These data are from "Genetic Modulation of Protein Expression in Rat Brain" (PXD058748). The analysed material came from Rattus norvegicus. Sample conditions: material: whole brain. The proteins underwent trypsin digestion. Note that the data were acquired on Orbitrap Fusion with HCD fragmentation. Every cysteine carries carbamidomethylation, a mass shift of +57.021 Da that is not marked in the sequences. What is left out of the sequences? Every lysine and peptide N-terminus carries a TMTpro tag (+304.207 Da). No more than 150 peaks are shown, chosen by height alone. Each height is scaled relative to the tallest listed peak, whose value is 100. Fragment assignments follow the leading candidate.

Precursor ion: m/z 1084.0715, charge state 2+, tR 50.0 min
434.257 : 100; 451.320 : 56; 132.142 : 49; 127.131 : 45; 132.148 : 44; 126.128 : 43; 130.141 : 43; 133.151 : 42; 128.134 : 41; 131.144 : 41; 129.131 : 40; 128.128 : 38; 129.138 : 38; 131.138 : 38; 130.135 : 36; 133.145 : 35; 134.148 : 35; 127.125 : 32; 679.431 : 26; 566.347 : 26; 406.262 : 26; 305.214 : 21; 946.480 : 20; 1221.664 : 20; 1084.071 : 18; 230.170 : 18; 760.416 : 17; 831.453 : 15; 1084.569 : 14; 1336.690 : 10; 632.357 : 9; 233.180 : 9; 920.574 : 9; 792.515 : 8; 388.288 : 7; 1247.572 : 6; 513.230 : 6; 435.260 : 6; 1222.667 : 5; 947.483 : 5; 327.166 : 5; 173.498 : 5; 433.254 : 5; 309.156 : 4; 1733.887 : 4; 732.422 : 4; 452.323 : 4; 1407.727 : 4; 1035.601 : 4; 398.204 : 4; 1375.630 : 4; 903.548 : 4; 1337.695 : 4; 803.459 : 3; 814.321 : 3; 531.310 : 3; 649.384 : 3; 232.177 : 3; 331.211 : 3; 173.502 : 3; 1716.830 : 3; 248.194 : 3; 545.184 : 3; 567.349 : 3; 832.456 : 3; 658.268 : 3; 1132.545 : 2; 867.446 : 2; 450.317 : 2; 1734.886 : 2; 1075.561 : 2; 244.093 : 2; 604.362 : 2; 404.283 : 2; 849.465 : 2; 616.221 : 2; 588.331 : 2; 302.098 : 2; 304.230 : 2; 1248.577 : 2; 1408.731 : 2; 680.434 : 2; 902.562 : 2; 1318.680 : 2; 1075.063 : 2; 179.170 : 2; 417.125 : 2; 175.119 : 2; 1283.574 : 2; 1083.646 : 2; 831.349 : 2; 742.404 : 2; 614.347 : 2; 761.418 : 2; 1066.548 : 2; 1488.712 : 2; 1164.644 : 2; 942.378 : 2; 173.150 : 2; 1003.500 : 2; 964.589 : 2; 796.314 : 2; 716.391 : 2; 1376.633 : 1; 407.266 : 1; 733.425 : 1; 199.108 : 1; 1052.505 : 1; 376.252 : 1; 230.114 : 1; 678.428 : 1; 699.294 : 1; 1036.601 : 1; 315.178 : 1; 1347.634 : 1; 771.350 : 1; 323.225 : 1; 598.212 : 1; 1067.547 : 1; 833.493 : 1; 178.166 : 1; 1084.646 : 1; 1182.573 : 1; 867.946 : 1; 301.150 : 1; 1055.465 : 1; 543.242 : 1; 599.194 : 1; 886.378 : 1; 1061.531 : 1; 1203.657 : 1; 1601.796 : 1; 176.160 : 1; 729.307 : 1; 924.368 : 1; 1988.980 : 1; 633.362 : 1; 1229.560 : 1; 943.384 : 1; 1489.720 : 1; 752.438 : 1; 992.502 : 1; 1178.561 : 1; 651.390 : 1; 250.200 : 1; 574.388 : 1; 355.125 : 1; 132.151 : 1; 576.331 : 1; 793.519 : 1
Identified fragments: b1 at 434.257; y1 at 451.320; reporter at 132.142; reporter at 127.131; reporter at 132.148; reporter at 126.128; reporter at 130.141; reporter at 133.151; reporter at 128.134; reporter at 131.144; reporter at 129.131; reporter at 128.128; reporter at 129.138; reporter at 131.138; reporter at 130.135; reporter at 133.145; reporter at 134.148; reporter at 127.125; y3 at 679.431; y2 at 566.347; a1 at 406.262; intact tag at 305.214; b6 at 946.480; y8 at 1221.664; prec(2+) at 1084.071; b4 at 760.416; b5 at 831.453; prec(2+) M+1 at 1084.569; y9 at 1336.690; b3 at 632.357; y5 at 920.574; y4 at 792.515; b9 at 1247.572; internal PTQAD at 513.230; b1 M+1 at 435.260; y8 M+1 at 1222.667; b6 M+1 at 947.483; internal PTQ at 327.166; internal PTQ-H2O at 309.156; y13 at 1733.887; a4 at 732.422; y1 M+1 at 452.323; y10 at 1407.727; y6 at 1035.601; internal PTQA at 398.204; b10 at 1375.630; y5-NH3 at 903.548; y9 M+1 at 1337.695; a5 at 803.459; b2 at 531.310; b13 at 1716.830; y2 M+1 at 567.349; b5 M+1 at 832.456; b8 at 1132.545; y13(2+) at 867.446; y13 M+1 at 1734.886; prec-H2O(2+) M+1 at 1075.561; internal DQ at 244.093; a3 at 604.362; internal DGE at 302.098; b9 M+1 at 1248.577; y10 M+1 at 1408.731; y3 M+1 at 680.434; y5-H2O at 902.562; y9-H2O at 1318.680; prec-H2O(2+) at 1075.063; internal DGED at 417.125; b4-H2O at 742.404; b3-H2O at 614.347; b4 M+1 at 761.418; b11 at 1488.712; y7 at 1164.644; b7 at 1003.500; b10 M+1 at 1376.633; a1 M+1 at 407.266; a4 M+1 at 733.425; internal PT at 199.108; internal TQ at 230.114; y6 M+1 at 1036.601; a10 at 1347.634; y13(2+) M+1 at 867.946; internal TQA at 301.150; y8-H2O at 1203.657; b12 at 1601.796; b3 M+1 at 633.362; b9-H2O at 1229.560; b11 M+1 at 1489.720; reporter at 132.151; y4 M+1 at 793.519
Leading candidate: EPTQADGEDQILDK, probability 0.99
Elemental formula: C80[13C]14H153N19[15N]4O34 | Calculated monoisotopic mass: 2166.1301 Da | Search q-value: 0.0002 | Protein match: Erythrocyte membrane protein band 4.1-like 2 (Epb41l2, A0A0G2K162) | Position in protein: 101-114